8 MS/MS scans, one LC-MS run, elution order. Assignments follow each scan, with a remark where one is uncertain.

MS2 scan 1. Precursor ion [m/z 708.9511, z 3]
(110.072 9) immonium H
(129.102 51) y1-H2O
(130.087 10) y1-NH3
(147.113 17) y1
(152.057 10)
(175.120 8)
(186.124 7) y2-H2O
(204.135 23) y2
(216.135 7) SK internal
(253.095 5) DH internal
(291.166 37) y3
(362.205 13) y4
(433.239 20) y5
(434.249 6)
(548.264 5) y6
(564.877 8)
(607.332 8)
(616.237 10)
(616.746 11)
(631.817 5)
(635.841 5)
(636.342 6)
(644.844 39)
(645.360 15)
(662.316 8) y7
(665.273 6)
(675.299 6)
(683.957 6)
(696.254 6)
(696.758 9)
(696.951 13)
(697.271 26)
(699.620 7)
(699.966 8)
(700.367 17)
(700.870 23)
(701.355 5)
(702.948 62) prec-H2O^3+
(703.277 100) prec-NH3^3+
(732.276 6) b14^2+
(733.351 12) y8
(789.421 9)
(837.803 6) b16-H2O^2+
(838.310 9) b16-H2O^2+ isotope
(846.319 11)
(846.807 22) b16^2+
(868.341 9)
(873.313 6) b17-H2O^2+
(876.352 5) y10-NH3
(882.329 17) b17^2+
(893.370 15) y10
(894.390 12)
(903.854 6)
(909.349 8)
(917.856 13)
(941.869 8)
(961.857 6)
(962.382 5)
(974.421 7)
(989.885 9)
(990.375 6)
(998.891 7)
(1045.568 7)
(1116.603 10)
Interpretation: CESKDHM[+15.9949]N[-17.0265]KGCGCANDAASGK
Posterior probability: 0.30

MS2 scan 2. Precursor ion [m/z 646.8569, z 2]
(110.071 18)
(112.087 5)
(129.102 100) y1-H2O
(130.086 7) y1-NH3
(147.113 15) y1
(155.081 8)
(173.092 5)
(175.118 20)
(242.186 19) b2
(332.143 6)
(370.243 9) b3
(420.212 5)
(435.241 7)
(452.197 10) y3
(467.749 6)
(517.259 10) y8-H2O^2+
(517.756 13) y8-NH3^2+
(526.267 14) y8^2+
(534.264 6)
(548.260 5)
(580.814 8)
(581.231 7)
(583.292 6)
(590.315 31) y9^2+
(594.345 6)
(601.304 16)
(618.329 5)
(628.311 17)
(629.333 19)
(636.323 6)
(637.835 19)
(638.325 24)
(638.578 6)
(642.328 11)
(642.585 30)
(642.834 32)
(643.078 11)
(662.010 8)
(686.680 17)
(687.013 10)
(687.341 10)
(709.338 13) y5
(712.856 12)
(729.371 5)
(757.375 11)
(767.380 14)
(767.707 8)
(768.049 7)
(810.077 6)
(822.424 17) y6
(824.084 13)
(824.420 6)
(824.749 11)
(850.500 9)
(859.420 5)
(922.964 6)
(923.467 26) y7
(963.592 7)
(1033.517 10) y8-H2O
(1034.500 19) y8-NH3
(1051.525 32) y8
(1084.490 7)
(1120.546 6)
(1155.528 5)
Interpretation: LKQTLKEC[+71.0371]MK
Posterior probability: 0.75

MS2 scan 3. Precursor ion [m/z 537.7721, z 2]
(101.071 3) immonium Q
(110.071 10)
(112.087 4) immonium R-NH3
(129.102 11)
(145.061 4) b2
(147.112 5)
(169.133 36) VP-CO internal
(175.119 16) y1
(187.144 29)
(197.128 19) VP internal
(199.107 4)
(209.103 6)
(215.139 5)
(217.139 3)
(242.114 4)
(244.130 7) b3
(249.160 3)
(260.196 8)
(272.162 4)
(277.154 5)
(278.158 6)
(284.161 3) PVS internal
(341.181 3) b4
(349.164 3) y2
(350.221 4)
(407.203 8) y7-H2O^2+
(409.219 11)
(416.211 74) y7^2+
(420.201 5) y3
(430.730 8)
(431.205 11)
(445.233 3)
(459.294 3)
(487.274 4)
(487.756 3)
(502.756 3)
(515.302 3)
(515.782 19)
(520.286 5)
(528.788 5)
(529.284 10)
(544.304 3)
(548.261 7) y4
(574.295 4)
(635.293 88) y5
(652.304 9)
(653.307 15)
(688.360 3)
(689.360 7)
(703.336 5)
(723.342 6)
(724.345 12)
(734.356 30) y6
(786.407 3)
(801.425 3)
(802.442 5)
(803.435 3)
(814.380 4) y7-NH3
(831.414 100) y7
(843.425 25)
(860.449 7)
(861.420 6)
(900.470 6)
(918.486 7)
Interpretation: SGVPVSQAC[+71.0371]R
Posterior probability: 0.90

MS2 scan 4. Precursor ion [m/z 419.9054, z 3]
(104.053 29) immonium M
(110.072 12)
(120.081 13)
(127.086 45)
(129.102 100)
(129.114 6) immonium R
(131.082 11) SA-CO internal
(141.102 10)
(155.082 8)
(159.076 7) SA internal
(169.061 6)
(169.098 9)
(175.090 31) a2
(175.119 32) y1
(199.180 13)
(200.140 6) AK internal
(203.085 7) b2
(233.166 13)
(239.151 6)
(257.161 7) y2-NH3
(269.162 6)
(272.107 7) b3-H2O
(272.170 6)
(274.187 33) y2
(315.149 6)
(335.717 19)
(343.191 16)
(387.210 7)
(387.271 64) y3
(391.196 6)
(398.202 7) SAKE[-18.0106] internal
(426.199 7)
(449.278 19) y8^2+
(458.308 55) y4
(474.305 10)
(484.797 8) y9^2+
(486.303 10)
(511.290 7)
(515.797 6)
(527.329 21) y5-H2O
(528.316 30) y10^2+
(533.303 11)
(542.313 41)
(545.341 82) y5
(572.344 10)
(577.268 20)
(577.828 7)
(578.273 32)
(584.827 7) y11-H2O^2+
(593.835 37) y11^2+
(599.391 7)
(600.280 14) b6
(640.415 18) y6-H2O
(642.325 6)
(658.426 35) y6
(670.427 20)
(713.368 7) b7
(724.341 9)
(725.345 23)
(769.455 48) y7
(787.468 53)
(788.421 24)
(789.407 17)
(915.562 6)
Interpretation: AMSAKE[-18.0106]LSALVR
Posterior probability: 0.70
Other candidates: AMS[-18.0106]AKELSALVR 0.10
The site of the modification is ambiguous.

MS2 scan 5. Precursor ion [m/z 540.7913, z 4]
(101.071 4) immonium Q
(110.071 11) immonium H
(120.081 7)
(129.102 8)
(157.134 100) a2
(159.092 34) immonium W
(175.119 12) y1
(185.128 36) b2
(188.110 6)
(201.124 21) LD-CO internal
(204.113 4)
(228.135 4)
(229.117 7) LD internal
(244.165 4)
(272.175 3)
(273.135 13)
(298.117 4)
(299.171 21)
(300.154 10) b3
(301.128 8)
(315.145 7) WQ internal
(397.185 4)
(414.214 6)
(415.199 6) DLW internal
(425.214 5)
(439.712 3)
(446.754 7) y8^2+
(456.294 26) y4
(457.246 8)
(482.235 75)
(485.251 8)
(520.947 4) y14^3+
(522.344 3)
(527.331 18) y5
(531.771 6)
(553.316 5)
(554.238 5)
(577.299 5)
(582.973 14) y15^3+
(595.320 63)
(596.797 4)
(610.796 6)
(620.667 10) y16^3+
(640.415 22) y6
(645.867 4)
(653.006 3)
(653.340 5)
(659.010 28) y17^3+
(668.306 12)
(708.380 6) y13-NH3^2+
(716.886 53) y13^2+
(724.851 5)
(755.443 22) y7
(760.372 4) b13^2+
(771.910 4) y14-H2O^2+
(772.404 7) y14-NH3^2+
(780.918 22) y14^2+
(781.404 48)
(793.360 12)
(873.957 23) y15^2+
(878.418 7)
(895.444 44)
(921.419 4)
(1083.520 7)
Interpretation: ALDLWQPREGTHDLAPALR at M+1
Posterior probability: 0.99

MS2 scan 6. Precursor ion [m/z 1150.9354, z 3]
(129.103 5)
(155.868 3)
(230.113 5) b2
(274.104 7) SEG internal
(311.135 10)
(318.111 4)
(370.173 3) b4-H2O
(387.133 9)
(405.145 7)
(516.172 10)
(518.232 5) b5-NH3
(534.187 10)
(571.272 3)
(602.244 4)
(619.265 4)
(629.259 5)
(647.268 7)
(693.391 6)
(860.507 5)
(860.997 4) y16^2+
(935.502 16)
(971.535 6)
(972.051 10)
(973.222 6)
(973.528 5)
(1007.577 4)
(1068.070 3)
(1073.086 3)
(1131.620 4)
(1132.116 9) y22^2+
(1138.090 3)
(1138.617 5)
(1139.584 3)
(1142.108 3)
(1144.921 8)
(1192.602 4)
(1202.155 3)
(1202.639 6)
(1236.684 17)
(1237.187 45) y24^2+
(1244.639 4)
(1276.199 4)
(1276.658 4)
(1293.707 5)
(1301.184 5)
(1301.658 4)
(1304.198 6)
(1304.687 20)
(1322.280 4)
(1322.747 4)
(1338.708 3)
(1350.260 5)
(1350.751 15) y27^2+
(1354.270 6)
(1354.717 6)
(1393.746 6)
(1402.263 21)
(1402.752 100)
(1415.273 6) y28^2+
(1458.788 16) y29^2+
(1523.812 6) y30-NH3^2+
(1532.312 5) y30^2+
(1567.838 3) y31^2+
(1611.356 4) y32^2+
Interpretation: TQSAFSEGGLPIGAGLEDLGKGLRSQ[+0.9840]IGTLYGTR
Posterior probability: 0.35

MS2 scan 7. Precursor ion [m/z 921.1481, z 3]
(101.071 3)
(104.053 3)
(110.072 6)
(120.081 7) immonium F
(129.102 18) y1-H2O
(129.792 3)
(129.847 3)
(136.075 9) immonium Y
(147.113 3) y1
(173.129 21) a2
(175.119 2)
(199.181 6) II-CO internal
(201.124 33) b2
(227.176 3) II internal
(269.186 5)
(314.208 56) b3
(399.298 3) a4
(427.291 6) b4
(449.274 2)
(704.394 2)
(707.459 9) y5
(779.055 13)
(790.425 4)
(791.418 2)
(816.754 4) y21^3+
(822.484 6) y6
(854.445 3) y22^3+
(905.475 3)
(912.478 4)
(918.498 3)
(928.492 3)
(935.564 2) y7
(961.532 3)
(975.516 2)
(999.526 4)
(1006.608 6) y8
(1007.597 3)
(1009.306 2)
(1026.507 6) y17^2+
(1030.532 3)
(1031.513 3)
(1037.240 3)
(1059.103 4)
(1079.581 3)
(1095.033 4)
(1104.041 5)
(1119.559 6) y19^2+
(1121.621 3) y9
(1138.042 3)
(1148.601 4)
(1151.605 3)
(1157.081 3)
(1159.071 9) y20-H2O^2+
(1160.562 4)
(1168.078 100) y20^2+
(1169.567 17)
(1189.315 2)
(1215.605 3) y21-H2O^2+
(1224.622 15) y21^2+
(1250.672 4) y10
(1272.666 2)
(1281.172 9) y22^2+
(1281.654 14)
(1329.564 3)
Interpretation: SIIIPSVSFEDTTVEDAIDYLRKK, carrying a sodium ion in place of a proton (+21.982 Da) at an undetermined site
Posterior probability: 0.90

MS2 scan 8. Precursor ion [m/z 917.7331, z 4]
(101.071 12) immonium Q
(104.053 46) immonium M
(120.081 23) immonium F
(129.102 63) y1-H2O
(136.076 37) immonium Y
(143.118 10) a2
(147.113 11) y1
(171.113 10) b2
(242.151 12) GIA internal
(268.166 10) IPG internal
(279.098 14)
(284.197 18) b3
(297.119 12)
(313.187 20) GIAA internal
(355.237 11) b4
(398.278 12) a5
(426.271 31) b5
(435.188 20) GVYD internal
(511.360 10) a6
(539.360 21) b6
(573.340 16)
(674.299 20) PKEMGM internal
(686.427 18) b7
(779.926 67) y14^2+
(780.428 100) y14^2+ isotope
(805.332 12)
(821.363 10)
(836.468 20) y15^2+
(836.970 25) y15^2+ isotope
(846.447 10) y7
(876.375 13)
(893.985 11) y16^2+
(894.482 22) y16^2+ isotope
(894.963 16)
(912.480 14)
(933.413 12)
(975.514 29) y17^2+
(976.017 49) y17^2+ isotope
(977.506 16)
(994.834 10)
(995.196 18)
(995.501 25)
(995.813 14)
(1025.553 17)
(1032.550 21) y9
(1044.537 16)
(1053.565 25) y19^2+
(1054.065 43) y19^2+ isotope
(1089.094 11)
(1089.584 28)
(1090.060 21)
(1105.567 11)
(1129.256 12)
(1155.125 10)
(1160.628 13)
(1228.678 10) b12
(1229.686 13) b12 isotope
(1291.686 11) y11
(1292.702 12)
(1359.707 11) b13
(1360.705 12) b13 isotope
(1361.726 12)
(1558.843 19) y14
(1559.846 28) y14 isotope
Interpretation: LGIAALFPKEMGMMAGVYDIPGIMKSVQNLNMVK at M+1
Posterior probability: 0.99

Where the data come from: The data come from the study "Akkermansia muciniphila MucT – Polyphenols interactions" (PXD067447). Organism: Akkermansia muciniphila ATCC BAA-835. Recorded for this sample: strain: MucT (ATCC BAA-835); material: cells; medium: basal medium; treatment: vehicle control; time: 12 h. Protein cleavage by trypsin. Instrument: Orbitrap Exploris 480, HCD.